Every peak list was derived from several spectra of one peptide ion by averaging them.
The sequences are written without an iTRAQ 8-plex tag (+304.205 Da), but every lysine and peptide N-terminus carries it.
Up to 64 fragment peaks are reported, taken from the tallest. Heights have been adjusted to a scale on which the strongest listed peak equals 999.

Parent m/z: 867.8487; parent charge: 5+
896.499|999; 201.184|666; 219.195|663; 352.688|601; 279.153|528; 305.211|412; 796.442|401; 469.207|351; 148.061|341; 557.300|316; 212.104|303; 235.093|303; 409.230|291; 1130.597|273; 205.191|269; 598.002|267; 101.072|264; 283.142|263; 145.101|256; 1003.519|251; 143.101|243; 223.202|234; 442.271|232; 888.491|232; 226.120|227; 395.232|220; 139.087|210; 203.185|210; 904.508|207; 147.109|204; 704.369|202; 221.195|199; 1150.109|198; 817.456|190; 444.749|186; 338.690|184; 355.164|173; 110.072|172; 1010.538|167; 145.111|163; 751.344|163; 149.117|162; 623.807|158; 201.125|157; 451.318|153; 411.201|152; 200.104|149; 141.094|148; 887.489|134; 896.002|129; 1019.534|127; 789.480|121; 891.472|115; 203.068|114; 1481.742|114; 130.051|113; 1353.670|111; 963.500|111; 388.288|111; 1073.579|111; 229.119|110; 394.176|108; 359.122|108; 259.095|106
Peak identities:
b11^2+ 896.499
b3^2+ 352.688
b2^2+ 279.153
whole tag 305.211
int PQEN 469.207
y1 148.061
b2 557.300
int NP 212.104
y2 235.093
b4^2+ 409.230
b15^2+ 1130.597
b11^3+ 598.002
immonium Q 101.072
int PNA 283.142
b6 1003.519
b1 442.271
b5 888.491
int PQ 226.120
b3 704.369
b4 817.456
b5^2+ 444.749
int PQE 355.164
immonium H 110.072
y6 1010.538
b9^2+ 623.807
int DL-CO 201.125
int PNAQ 411.201
int AQ 200.104
b11-H2O^2+ 887.489
int DS 203.068
y10 1481.742
y1-H2O 130.051
y9 1353.670
b14^2+ 1073.579
int DL 229.119
int QDD 359.122
First choice: HDFIAN[+0.9840]GGELKPQENPNAQAIQDDLKDIDSE
Reliability: 0.99
Formula: C166[13C]21H296N49[15N]3O65 | Backbone bonds with an ion: 15 of 30 | Protein: Intermembrane phospholipid transport system lipoprotein MlaA (mlaA, P76506) | Position in protein: 221-251 | Order not fixed by the main ion series: G7-E9, L10-K11, P12-E14, P16-I21, D23-L25, K26-D29

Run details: Material from Escherichia coli was analysed. The spectra were recorded with HCD fragmentation.